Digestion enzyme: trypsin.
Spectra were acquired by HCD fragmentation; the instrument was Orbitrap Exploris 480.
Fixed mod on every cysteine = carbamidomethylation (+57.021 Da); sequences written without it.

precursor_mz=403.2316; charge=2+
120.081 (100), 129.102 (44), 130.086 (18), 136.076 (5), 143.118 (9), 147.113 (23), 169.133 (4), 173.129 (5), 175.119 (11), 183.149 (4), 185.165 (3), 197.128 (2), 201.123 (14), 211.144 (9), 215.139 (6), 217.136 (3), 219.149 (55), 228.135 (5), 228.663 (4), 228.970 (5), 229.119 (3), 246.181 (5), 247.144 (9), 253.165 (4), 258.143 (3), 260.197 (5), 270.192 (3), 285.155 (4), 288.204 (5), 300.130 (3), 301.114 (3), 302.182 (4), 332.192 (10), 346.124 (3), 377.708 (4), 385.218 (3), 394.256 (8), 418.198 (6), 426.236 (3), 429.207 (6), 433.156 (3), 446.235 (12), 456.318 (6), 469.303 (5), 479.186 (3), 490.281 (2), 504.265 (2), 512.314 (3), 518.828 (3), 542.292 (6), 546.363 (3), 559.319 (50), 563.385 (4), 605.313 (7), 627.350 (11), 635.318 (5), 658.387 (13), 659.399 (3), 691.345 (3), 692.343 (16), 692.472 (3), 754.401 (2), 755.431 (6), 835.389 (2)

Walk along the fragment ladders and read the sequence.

Since the precursor at m/z 403.2316 has charge 2+, its neutral mass is 804.449 Da.

y series, C-terminal end first, starting from the mass of water plus a proton (19.018):
y1 147.113: +128.095 = K
y3 332.192: +185.079 = a gap consistent with A + N, or G + Q
y4 446.235: +114.043 = N
y5 559.319: +113.084 = L/I
y6 658.387: +99.068 = V
Difference between MH+ and the last y ion: 147.07 = F

Partial sequence: FVLN<185.079>K. Each L may be isoleucine.

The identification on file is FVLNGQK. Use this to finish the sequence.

GQ accounts for the 185.079 gap (calc. 185.080).
The whole peptide comes to 804.449 Da, against 804.449 measured.

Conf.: 0.98
Labelled peaks: y1 = 147.113; y3 = 332.192; y4 = 446.235; y5 = 559.319; y6 = 658.387; b2 = 247.144; y1-H2O = 129.102; y1-NH3 = 130.086; y2-NH3 = 258.143; y4-NH3 = 429.207; y5-NH3 = 542.292; a2 = 219.149; internal-LN = 228.135; internal-LNG = 285.155; internal-NGQ = 300.130; F immonium = 120.081